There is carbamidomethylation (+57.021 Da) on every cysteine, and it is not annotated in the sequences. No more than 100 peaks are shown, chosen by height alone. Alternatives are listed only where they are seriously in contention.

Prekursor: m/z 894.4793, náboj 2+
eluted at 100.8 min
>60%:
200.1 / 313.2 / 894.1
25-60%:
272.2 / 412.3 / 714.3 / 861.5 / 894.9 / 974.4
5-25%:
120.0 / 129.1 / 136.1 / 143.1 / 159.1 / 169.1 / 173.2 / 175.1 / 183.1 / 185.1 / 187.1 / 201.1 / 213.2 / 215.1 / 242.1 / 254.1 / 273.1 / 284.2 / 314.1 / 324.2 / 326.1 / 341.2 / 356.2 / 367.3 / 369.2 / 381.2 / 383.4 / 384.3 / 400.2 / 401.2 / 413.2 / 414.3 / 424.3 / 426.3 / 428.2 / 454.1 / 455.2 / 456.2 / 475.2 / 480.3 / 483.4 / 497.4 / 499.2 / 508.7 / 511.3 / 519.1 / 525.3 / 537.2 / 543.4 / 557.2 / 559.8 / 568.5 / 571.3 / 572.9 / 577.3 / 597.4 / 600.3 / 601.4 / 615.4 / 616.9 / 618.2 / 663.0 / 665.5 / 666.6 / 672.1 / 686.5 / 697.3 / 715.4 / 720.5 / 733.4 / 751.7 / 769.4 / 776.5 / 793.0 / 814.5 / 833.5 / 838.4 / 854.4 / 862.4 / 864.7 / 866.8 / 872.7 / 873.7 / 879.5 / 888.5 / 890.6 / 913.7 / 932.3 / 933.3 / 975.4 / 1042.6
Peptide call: AQLVLGTMLFNGDGVPR
Chance of being right: 0.99
Close rivals: nothing close
PTMs: none
Formula: C79H130N22O23S
Error: +2.3 ppm
Matched intensity: 37%
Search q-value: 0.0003
Observed mass: 1786.944 Da
Order taken from the database: A1-Q2, G6-M8, G14-V15
Assigned peaks: 120.0 is F immonium, 175.1 is y1, 183.1 is b2-NH3, 200.1 is b2, 254.1 is y2-H2O, 272.2 is y2, 313.2 is b3, 384.3 is a4, 412.3 is b4, 413.2 is b4 iso1, 428.2 is y4, 525.3 is b5, 543.4 is y5, 600.3 is y6, 697.3 is y7-NH3, 714.3 is y7, 715.4 is y7 iso1, 814.5 is b8, 861.5 is y8, 862.4 is y8 iso1, 974.4 is y9, 975.4 is y9 iso1

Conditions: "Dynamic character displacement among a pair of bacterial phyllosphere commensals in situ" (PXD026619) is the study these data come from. Species listed for the study: Rhizobium sp. Leaf68 and Sphingomonas sp. Leaf257. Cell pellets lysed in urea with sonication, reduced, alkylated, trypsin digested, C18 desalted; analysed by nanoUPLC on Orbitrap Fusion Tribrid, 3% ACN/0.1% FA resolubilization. Digested with trypsin. Precursors were fragmented using HCD; instrument: Orbitrap Fusion. Fragment m/z values are accurate only to about 0.5.